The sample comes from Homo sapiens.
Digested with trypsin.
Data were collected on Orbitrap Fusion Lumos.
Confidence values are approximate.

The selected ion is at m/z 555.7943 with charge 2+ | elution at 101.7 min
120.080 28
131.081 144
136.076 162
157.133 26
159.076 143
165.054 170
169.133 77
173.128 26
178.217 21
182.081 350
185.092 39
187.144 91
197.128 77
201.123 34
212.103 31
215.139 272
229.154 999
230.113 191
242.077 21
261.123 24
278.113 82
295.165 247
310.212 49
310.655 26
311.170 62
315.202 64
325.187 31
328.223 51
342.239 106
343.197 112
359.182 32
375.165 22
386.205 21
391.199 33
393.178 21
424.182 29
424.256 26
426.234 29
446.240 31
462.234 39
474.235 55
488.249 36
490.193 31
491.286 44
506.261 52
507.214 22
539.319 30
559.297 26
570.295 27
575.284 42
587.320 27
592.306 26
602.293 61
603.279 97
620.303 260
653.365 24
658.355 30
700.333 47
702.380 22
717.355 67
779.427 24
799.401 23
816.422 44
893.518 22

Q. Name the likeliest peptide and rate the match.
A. SAAIYNPVIY
Probability correct: 0.99
Alternative assignments: none

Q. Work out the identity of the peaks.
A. 131.08 is a2 | 136.08 is Y immonium | 159.08 is b2 | 169.13 is int(PV-28) | 182.08 is y1 | 197.13 is int(PV) | 212.10 is b3-18 | 230.11 is b3 | 278.11 is int(YN) | 295.17 is y2 | 310.21 is int(PVI) | 311.17 is int(NPV) | 315.20 is a4 | 325.19 is b4-18 | 343.20 is b4 | 375.17 is int(YNP) | 391.20 is int(IYN) | 424.26 is int(NPVI) | 462.23 is int(AIYN) | 474.24 is int(YNPV) | 488.25 is b5-18 | 491.29 is y4 | 506.26 is b5 | 592.31 is a6 | 602.29 is b6-18 | 603.28 is b6-17 | 620.30 is b6 | 700.33 is b7-17 | 717.36 is b7 | 799.40 is b8-17 | 816.42 is b8

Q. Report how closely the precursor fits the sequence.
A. A theoretical m/z of 555.7951 puts the error at -1.5 ppm.